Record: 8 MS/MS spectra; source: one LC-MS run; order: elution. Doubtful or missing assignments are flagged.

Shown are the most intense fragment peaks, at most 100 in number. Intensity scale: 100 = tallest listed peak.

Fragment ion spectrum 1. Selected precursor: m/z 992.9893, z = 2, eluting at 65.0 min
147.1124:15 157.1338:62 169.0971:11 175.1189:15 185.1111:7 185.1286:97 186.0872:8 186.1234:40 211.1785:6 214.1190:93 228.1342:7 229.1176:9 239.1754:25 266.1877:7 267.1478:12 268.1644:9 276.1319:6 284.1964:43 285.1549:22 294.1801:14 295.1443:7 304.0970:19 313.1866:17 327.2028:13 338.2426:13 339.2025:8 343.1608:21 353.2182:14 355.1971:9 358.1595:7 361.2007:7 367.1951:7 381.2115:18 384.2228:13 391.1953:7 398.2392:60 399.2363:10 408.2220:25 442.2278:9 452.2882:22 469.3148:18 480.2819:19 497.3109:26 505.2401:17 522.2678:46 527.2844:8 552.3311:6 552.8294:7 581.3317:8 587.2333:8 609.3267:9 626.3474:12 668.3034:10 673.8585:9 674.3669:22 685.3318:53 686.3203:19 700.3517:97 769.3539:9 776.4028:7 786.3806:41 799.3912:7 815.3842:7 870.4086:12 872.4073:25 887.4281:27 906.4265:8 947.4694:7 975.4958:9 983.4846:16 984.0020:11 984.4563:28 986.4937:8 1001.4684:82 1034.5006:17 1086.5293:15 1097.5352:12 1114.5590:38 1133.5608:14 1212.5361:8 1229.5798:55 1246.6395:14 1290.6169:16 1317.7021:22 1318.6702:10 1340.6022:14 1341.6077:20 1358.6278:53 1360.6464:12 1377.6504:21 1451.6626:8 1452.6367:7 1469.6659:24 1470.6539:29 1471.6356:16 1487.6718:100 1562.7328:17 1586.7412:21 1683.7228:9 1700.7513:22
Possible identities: {"ALVNVEEDINTTYNNFK as its M+1 isotope": "99%"}
Bonds covered: 15 of 16; Observed mass: 1983.964 Da (M+1 peak)
Labelled peaks:
mz,ion
147.1124,y1
157.1338,a2
185.1286,b2
186.1234,internal VN-CO
214.1190,internal VN
228.1342,internal IN
229.1176,internal VE
266.1877,b3-H2O
284.1964,b3
294.1801,y2
313.1866,internal VNV
327.2028,internal LVN
343.1608,internal NVE
358.1595,internal VEE
381.2115,b4-NH3
391.1953,y3-NH3
398.2392,b4
408.2220,y3
442.2278,internal VNVE
469.3148,a5
480.2819,b5-NH3
497.3109,b5
505.2401,y4-NH3
522.2678,y4
609.3267,b6-NH3
626.3474,b6
668.3034,y5-NH3
685.3318,y5
769.3539,y6-NH3
786.3806,y6
870.4086,b8
887.4281,y7
983.4846,precursor-H2O^2+
984.4563,y8-NH3
1001.4684,y8
1097.5352,b10
1114.5590,y9
1212.5361,y10-NH3
1229.5798,y10
1340.6022,y11-H2O
1341.6077,y11-NH3
1358.6278,y11
1469.6659,y12-H2O
1470.6539,y12-NH3
1487.6718,y12
1586.7412,y13
1683.7228,y14-NH3
1700.7513,y14

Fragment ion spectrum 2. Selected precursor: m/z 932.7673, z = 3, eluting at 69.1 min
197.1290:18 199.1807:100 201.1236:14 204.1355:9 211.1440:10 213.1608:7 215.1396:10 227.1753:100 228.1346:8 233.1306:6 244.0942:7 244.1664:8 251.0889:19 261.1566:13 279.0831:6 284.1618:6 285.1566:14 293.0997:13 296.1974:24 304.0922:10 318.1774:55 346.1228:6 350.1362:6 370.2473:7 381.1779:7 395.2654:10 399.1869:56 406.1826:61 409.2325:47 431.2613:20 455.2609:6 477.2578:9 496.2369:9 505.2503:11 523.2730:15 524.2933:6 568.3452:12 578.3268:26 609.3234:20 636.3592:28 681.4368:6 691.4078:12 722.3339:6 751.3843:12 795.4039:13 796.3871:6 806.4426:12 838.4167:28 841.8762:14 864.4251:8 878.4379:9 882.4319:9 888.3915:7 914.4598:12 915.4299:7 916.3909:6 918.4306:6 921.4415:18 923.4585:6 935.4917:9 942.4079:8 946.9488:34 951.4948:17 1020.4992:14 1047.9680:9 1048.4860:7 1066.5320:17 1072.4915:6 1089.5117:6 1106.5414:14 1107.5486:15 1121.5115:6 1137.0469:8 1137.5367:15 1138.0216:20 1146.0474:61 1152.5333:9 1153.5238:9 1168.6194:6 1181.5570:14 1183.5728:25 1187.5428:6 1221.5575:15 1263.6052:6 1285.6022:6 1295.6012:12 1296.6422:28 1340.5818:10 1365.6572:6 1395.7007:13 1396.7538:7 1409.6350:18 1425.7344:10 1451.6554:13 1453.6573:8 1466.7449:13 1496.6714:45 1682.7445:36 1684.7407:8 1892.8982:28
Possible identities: {"SLSEEGPGMAIGDVDNDGNEDIFIGGGK as its M+3 isotope": "70%", "SLSEEGPGMAIGDVDN[Deamidated]DGNEDIFIGGGK as its M+2 isotope": "15%"}
Either deamidation, or the instrument picked a heavier isotope.
Observed mass: 2795.280 Da (M+3 peak)
Labelled peaks, taking the likeliest candidate:
mz,ion
201.1236,b2
204.1355,y2
261.1566,y3
318.1774,y4
399.1869,b4-H2O
431.2613,y5
578.3268,y6
691.4078,y7
806.4426,y8
888.3915,b9
935.4917,y9
1072.4915,b11
1089.5117,y11-NH3
1106.5414,y11
1107.5486,y11 isotope
1221.5575,y12

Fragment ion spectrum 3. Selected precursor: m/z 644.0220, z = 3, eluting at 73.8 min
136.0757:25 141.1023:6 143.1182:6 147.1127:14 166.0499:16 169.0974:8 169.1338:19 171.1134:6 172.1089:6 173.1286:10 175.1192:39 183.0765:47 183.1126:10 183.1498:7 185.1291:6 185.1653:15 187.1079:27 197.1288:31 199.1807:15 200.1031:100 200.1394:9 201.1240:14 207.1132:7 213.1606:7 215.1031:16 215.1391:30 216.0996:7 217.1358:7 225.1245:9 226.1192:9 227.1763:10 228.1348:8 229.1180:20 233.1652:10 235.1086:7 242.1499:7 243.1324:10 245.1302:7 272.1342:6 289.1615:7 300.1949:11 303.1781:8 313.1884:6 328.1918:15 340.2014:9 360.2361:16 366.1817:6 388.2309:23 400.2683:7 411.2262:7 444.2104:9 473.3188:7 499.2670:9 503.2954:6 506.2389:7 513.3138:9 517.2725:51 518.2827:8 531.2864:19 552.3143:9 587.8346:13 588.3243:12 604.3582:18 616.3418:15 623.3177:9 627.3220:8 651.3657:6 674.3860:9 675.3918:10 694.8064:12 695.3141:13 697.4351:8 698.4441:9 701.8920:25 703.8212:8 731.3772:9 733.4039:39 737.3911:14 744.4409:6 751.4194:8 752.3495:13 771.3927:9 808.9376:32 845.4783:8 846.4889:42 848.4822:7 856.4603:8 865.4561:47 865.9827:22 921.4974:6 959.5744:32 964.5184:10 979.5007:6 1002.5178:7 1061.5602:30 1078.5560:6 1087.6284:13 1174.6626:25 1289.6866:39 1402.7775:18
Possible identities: {"AQIDVIDSQLIEMLGKR as its M+1 isotope": "99%"}
Bonds covered: 14 of 16; Observed mass: 1929.044 Da (M+1 peak)
Labelled peaks:
mz,ion
172.1089,a2
175.1192,y1
183.0765,b2-NH3
200.1031,b2
313.1884,b3
360.2361,y3
444.2104,internal IDSQ
473.3188,y4
587.8346,y10^2+
604.3582,y5
701.8920,y12^2+
733.4039,y6
737.3911,b7-H2O
751.4194,y13^2+
808.9376,y14^2+
846.4889,y7
959.5744,y8
1087.6284,y9
1174.6626,y10
1289.6866,y11
1402.7775,y12

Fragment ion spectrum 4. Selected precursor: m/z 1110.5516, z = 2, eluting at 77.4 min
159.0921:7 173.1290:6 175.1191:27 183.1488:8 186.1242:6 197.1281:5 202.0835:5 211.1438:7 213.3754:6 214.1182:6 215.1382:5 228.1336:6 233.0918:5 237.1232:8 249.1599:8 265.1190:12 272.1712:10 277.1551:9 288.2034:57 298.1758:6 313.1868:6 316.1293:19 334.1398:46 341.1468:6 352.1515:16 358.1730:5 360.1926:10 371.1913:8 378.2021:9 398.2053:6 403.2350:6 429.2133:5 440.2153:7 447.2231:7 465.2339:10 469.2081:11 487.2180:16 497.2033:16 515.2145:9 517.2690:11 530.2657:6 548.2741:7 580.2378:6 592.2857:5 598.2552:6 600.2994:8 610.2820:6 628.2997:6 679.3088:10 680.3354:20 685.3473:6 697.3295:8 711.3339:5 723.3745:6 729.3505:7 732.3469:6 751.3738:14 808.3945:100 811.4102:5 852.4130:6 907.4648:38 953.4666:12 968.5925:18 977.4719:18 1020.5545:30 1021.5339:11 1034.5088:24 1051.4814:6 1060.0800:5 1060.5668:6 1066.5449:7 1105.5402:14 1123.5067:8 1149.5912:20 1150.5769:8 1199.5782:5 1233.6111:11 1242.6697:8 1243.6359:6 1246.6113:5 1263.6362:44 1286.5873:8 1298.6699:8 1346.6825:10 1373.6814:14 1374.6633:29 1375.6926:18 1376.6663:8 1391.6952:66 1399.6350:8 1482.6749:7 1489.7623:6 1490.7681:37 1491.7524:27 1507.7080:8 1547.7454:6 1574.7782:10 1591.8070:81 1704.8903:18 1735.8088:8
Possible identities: {"YSTYITVQNELVGAYNDLR as its M+1 isotope": "99%"}
Bonds covered: 16 of 18; Observed mass: 2219.089 Da (M+1 peak)
Labelled peaks:
mz,ion
175.1191,y1
197.1281,internal IT-H2O
215.1382,internal IT
228.1336,internal VQ
233.0918,b2-H2O
237.1232,internal TY-CO
249.1599,internal YI-CO
265.1190,internal TY
277.1551,internal YI
288.2034,y2
334.1398,b3-H2O
352.1515,b3
360.1926,internal TYI-H2O
378.2021,internal TYI
403.2350,y3
465.2339,internal STYI
487.2180,a4
497.2033,b4-H2O
515.2145,b4
517.2690,y4
600.2994,a5
610.2820,b5-H2O
628.2997,b5
680.3354,y5
711.3339,b6-H2O
729.3505,b6
751.3738,y6
808.3945,y7
907.4648,y8
1020.5545,y9
1149.5912,y10
1246.6113,y11-NH3
1263.6362,y11
1373.6814,y12-H2O
1374.6633,y12-NH3
1391.6952,y12
1490.7681,y13
1574.7782,y14-NH3
1591.8070,y14
1704.8903,y15

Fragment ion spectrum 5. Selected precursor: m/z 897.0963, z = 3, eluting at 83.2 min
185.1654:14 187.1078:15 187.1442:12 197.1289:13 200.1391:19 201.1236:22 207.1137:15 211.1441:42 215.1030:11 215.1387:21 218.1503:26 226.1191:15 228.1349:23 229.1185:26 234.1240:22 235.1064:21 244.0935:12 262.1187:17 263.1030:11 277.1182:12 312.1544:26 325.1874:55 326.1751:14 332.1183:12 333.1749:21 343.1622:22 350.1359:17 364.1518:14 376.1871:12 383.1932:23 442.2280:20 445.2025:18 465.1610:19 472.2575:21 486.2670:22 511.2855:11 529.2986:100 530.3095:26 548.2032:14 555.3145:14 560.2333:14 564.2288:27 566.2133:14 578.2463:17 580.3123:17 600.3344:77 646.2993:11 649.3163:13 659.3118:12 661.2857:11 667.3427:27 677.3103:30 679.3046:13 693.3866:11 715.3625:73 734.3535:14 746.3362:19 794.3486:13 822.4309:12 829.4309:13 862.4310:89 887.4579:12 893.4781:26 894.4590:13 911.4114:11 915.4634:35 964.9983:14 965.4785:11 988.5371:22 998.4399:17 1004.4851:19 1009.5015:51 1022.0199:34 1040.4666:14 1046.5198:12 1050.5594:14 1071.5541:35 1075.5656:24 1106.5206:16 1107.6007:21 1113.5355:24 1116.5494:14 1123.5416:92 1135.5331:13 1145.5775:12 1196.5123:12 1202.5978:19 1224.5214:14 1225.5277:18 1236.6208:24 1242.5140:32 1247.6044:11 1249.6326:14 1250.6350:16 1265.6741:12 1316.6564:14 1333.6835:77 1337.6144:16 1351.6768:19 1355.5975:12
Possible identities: {"IDFSDVSFESDLPINFFDAPVDAK as its M+1 isotope": "99%"}
Bonds covered: 18 of 23; Observed mass: 2688.267 Da (M+1 peak)
Labelled peaks:
mz,ion
187.1078,internal VS
197.1289,internal PV
200.1391,y2-H2O
201.1236,a2
207.1137,internal FS-CO
211.1441,internal LP
215.1030,internal DV
218.1503,y2
228.1349,internal IN
229.1185,b2
234.1240,internal NF-CO
235.1064,internal FS
262.1187,internal NF
263.1030,internal DF
277.1182,internal FE
312.1544,internal PVD
325.1874,internal PIN
333.1749,y3
350.1359,internal DFS
364.1518,internal SFE
376.1871,b3
383.1932,internal DAPV
465.1610,internal DFSD
472.2575,internal PINF
511.2855,y5-H2O
529.2986,y5
560.2333,b5-H2O
578.2463,b5
600.3344,y6
649.3163,a6
667.3427,y12^2+
677.3103,b6
715.3625,y7
734.3535,internal PINFFD
746.3362,b7-H2O
862.4310,y8
911.4114,b8
1009.5015,y9
1040.4666,b9
1106.5206,y10-NH3
1113.5355,y20^2+
1123.5416,y10
1236.6208,y11
1242.5140,b11
1316.6564,y12-NH3
1333.6835,y12
1355.5975,b12

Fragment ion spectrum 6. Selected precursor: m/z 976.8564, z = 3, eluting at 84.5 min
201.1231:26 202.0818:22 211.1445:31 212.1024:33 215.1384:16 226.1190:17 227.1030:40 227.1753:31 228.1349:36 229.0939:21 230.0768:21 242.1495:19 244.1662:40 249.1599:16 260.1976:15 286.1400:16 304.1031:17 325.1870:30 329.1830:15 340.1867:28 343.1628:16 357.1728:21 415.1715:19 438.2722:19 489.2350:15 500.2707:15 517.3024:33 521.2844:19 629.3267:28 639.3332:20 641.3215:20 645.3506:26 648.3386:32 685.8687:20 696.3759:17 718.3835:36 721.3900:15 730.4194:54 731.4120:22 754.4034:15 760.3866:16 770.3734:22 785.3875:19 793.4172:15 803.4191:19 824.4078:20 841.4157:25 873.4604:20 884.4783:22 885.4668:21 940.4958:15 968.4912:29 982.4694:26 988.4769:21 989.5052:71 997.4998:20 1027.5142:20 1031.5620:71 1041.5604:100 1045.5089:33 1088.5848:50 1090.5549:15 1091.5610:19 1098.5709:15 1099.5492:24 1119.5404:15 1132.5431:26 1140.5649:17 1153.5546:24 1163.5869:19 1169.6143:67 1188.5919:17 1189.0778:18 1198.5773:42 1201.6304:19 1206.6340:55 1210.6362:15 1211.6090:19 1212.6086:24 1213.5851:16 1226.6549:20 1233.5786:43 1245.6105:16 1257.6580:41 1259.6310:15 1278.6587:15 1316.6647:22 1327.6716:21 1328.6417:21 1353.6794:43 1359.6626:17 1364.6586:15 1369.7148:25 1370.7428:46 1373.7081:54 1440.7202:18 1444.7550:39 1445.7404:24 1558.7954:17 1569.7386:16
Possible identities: {"KPIYDIPGFPEILAGDLVNNLMEQIK as its M+1 isotope": "99%"}
Bonds covered: 13 of 25; Observed mass: 2927.547 Da (M+1 peak)
Labelled peaks:
mz,ion
242.1495,internal LAG
260.1976,y2
286.1400,internal GDL
340.1867,internal PEI
489.2350,internal PIYD
500.2707,y4-NH3
517.3024,y4
629.3267,b11^2+
648.3386,y5
685.8687,b12^2+
730.4194,b6
884.4783,b8
940.4958,y17-NH3^2+
989.5052,y8
1031.5620,b9
1088.5848,y9
1090.5549,y20-H2O^2+
1257.6580,b11
1316.6647,y11
1370.7428,b12
1373.7081,y12
1444.7550,y13

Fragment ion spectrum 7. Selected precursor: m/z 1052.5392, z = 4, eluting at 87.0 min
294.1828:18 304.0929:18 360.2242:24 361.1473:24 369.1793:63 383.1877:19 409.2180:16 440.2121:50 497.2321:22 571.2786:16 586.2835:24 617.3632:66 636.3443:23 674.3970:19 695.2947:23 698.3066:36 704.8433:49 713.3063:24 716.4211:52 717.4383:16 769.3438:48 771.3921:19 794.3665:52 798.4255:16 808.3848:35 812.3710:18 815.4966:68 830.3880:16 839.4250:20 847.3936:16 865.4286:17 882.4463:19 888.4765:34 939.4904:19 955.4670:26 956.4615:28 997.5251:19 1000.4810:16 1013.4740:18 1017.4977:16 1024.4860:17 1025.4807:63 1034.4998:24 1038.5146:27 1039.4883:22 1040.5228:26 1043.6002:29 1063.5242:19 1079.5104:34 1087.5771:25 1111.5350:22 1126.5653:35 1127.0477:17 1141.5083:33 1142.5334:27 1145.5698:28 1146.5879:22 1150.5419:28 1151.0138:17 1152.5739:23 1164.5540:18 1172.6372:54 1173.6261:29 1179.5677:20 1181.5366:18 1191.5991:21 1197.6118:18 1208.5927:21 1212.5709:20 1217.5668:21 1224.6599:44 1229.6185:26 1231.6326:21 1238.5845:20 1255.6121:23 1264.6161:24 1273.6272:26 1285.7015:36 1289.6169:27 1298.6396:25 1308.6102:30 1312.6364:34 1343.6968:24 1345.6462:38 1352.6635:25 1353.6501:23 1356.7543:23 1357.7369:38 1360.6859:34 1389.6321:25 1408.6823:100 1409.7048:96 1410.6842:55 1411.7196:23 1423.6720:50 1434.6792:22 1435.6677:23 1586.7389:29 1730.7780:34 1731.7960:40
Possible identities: {"GNITEDLSFEVTSTNSFLKNEITALAPGIDAFGDNIAYR as its M+3 isotope": "40%", "GNITEDLSFEVTSTN[Deamidated]SFLKNEITALAPGIDAFGDNIAYR as its M+2 isotope": "10%", "GNITEDLSFEVTSTNSFLKN[Deamidated]EITALAPGIDAFGDNIAYR as its M+2 isotope": "5%"}
Either deamidation, or the instrument picked a heavier isotope.
Observed mass: 4206.128 Da (M+3 peak)
Labelled peaks, taking the likeliest candidate:
mz,ion
369.1793,b4-NH3
409.2180,y3
497.2321,b5-H2O
636.3443,y5
704.8433,y13^2+
812.3710,b8-H2O
830.3880,b8
939.4904,y18^2+
955.4670,y8
1273.6272,y35^3+
1408.6823,y13

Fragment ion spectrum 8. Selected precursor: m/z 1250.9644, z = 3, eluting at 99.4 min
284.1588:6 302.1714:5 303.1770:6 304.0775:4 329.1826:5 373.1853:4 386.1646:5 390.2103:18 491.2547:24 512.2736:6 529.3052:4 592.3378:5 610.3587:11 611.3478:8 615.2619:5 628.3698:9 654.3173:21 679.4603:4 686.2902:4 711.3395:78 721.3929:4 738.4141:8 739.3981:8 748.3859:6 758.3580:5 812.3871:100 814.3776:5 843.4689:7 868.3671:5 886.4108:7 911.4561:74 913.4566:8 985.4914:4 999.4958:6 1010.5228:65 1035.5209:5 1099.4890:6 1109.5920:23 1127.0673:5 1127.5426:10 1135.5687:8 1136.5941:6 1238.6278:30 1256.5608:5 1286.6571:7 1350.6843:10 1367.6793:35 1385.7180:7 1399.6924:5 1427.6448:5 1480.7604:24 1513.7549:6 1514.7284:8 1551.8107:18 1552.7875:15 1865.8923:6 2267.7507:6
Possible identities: {"TVTLNVGASNTLDVQLEEDAQALEEVVVTGYTSQR as its M+1 isotope": "98%"}
Bonds covered: 20 of 34; Observed mass: 3749.871 Da (M+1 peak)
Labelled peaks:
mz,ion
284.1588,b3-H2O
302.1714,b3
303.1770,y2
329.1826,internal TLN
373.1853,y3-NH3
386.1646,internal DAQA
390.2103,y3
491.2547,y4
512.2736,b5-NH3
529.3052,b5
610.3587,b6-H2O
611.3478,b6-NH3
628.3698,b6
654.3173,y5
711.3395,y6
738.4141,b8-H2O
739.3981,b8-NH3
812.3871,y7
843.4689,b9
911.4561,y8
1010.5228,y9
1109.5920,y10
1238.6278,y11
1286.6571,b13
1367.6793,y12
1385.7180,b14
1480.7604,y13
1551.8107,y14
1865.8923,y17

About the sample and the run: Source species: Maribacter sp. MAR_2009_72. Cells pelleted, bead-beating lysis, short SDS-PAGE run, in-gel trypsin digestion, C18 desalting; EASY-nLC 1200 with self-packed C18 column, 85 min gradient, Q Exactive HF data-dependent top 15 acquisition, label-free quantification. Conditions of this sample: strain: MAR_2009_72 (DSM 29384); material: cells; medium: HaHa_100V with 0.3 g/L casamino acids; treatment: galactose; dose: 2 g/L; time: harvest at OD600 0.25. The protease used was trypsin. The fragmentation method was HCD, and the measurements were made on Q Exactive HF.